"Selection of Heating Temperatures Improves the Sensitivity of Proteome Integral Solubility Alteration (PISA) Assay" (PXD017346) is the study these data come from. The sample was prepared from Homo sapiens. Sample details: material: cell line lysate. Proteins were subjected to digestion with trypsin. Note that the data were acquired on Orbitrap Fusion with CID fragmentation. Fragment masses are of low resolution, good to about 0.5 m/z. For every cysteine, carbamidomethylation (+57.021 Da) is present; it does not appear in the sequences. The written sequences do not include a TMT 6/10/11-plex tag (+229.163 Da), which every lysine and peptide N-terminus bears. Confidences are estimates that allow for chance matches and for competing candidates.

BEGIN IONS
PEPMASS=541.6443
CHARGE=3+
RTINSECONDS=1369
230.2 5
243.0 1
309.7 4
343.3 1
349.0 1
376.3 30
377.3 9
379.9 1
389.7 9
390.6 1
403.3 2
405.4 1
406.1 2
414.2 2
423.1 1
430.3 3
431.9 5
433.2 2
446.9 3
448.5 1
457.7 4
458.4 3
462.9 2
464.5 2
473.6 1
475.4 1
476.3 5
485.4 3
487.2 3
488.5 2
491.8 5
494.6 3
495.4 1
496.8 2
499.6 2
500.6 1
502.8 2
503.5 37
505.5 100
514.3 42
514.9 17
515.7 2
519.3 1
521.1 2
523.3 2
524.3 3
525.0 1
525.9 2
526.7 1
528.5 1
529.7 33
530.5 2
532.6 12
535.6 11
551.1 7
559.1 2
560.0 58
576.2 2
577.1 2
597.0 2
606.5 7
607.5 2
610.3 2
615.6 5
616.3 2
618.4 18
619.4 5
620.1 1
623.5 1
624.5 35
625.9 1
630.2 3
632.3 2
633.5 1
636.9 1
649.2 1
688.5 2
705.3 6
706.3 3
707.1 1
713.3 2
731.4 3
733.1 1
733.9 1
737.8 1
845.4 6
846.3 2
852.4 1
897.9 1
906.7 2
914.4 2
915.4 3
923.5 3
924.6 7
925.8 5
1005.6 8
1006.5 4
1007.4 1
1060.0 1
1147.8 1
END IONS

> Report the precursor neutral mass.
Subtract 1.00728 from the m/z and multiply the result by 3: 1621.911 Da.

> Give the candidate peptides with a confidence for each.
LSLSTNCIEK - almost certain, 99%

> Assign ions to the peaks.
m/z 309.7: y3 2+
m/z 376.3: y1
m/z 377.3: y1 iso1
m/z 389.7: y4 2+
m/z 430.3: b2
m/z 446.9: y5 2+
m/z 503.5: b7 2+
m/z 505.5: y2
m/z 532.6: y7-NH3 2+
m/z 535.6: prec-H2O 3+
m/z 560.0: b8 2+
m/z 618.4: y3
m/z 619.4: y3 iso1
m/z 624.5: b9 2+
m/z 731.4: b5
m/z 1005.6: b7
m/z 1006.5: b7 iso1

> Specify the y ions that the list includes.
y1, y2, y3, y4 and y5.

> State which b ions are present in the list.
b2, b5, b7, b8 and b9.

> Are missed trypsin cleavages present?
No, none.

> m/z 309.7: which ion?
Peak at m/z 309.7, assigned y3 2+: the last 3 residues (IEK), charge 2+.